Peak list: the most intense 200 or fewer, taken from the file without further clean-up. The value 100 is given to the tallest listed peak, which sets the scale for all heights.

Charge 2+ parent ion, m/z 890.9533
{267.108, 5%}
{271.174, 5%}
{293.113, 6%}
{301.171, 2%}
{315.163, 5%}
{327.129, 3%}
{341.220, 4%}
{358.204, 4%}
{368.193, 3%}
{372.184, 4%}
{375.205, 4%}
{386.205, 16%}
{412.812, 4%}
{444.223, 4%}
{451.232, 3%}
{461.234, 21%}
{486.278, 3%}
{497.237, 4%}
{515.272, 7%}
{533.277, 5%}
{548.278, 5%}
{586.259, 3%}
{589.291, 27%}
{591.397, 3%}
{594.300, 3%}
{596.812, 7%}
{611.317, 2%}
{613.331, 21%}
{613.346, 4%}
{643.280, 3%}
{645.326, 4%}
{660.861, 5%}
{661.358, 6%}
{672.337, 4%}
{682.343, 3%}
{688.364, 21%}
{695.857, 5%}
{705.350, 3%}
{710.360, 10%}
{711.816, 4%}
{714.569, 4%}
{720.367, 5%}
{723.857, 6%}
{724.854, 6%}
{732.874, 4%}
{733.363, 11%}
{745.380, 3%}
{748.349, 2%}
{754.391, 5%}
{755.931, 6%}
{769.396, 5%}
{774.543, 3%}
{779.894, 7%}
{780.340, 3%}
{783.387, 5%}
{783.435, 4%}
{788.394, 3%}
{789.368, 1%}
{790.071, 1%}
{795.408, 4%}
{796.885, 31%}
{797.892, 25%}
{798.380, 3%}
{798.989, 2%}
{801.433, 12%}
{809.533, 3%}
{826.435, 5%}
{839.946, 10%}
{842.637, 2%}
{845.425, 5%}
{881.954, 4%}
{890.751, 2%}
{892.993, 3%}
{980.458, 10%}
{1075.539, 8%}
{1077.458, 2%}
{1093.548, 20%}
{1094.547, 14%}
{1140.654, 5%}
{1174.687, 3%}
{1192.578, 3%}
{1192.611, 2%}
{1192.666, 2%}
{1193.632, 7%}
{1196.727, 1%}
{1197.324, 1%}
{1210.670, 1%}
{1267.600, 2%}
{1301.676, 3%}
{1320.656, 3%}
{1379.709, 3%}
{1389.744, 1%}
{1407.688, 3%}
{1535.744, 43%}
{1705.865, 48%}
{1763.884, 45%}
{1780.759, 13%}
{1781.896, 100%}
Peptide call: EYVGHGHTVIVQSGAGLG - confident, 99%
Formula: C78H121N23O25
Error: +0.9 ppm
Intensity explained: 41%
Bonds covered: 15 of 17
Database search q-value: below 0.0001
Source protein: Alanine dehydrogenase (CCNA_03689, A0A0H3CC84)
Observed mass: 1779.892 Da
Cleavage: one end was not made by the enzyme
Peaks accounted for:
- 293.11: b(2)+
- 315.16: internal-VQS
- 341.22: internal-IVQ
- 372.18: internal-VQSG
- 461.23: y(6)+
- 586.26: b(5)+
- 589.29: y(7)+
- 596.81: b(11)++
- 643.28: b(6)+
- 688.36: y(8)+
- 723.86: b(14)-H2O++
- 732.87: b(14)++
- 780.34: b(7)+
- 783.44: y(9)-H2O+
- 788.39: b(16)-NH3++
- 796.89: b(16)++
- 801.43: y(9)+
- 826.44: y(17)++
- 881.95: precursor-H2O++
- 980.46: b(9)+
- 1075.54: b(10)-H2O+
- 1093.55: b(10)+
- 1094.55: b(10)+ isotope
- 1192.61: b(11)+
- 1320.66: b(12)+
- 1379.71: a(13)+
- 1389.74: y(15)+
- 1407.69: b(13)+
- 1535.74: b(15)+
- 1705.87: b(17)+

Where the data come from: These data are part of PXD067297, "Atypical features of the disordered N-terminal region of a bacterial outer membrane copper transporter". The sample is from Caulobacter vibrioides NA1000. Peptides were generated by digestion with trypsin. The experiment used timsTOF Pro as its mass spectrometer.